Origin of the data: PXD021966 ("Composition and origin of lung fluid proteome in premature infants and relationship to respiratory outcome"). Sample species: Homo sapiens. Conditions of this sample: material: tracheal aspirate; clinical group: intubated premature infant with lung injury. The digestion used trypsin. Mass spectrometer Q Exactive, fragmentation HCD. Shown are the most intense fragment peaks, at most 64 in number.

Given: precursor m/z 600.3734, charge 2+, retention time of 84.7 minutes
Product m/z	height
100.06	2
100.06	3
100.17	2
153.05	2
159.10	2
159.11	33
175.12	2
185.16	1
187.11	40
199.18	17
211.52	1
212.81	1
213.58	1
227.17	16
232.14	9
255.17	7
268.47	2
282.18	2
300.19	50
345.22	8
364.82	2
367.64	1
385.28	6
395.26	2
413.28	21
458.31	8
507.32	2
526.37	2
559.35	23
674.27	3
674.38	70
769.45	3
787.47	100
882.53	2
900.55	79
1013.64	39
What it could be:
1) SVILLDTLLGR, 99%
Mods: none
Molecular formula: C54H98N14O16
Calculated mass: 1198.7285 Da
Mass error: +3.1 ppm
Explained intensity: 94%
Bonds covered: 9 of 10
Organism: Homo sapiens
Neutral mass: 1198.732 Da
Order not shown by the fragments: S1-V2
Fragment ions:
a_2: 159.11
y_1: 175.12
b_2: 187.11
int(IL-CO): 199.18
int(IL): 227.17
y_2: 232.14
b_3-H2O: 282.18
b_3: 300.19
y_3: 345.22
a_4: 385.28
b_4-H2O: 395.26
b_4: 413.28
y_4: 458.31
y_9++: 507.32
y_5: 559.35
y_6: 674.38
y_7-H2O: 769.45
y_7: 787.47
y_8: 900.55
y_9: 1013.64